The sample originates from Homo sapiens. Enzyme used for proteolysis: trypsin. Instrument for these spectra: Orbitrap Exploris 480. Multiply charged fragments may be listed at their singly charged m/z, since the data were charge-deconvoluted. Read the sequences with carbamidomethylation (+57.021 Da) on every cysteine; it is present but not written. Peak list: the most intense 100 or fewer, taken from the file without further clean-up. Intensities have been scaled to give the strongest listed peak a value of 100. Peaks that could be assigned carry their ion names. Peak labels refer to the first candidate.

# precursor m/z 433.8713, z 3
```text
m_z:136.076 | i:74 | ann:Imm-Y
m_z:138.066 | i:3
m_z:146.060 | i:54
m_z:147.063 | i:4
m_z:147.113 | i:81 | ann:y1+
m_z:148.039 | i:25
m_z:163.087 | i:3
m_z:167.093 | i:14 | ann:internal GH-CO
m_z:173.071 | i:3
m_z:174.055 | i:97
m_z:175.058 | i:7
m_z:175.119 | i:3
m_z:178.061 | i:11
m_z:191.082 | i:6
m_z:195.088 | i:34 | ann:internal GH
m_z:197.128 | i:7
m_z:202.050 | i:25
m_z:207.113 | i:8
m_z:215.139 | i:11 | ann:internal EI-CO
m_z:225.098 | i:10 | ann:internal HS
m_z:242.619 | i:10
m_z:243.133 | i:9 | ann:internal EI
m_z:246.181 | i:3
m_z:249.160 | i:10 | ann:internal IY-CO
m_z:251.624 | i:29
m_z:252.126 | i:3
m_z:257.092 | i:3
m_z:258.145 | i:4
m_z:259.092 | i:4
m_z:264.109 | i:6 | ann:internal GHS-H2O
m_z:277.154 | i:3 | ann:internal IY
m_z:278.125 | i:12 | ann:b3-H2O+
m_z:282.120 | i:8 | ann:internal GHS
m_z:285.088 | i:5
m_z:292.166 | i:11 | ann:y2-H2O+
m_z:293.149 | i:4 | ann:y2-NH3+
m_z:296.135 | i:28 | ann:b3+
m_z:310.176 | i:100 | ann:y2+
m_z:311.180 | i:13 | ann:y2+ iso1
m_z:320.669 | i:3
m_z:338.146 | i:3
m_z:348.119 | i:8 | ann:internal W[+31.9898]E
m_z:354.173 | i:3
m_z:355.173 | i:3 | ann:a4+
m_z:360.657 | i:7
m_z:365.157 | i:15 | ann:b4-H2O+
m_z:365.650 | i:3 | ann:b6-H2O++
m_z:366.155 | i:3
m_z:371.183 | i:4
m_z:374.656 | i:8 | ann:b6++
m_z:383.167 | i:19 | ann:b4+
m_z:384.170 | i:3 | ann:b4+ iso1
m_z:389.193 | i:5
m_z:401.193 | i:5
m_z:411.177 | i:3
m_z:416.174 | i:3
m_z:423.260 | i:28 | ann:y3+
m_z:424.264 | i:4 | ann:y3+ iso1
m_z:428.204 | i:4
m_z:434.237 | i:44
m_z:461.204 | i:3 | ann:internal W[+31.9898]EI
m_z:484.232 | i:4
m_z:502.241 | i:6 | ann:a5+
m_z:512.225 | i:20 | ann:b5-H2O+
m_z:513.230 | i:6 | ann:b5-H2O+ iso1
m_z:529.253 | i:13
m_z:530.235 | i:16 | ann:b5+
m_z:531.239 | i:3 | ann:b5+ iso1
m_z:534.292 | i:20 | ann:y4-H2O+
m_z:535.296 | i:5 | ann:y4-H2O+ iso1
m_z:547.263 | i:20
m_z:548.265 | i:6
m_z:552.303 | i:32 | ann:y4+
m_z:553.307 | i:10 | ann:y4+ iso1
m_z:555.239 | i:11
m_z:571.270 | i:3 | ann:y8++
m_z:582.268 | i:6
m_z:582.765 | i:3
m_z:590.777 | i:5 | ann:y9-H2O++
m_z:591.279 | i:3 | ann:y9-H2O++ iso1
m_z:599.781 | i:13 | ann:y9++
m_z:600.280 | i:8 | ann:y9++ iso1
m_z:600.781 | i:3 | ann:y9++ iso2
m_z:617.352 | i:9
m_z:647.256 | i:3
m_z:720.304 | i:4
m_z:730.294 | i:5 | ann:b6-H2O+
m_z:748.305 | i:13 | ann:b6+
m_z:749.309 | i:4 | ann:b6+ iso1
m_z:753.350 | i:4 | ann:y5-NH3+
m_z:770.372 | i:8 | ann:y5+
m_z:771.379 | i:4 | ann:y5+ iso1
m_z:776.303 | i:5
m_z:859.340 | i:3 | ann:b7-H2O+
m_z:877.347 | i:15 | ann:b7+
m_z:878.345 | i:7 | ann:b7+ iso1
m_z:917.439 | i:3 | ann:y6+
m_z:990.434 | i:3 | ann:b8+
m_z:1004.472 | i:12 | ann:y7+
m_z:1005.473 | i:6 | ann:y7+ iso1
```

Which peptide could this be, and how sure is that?
TGHSFW[+31.9898]EIYK
Assignment confidence: probable

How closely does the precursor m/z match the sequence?
Theory gives m/z 433.8717; the error is then -0.8 ppm.

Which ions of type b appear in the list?
b3, b4, b5, b6, b7 and b8.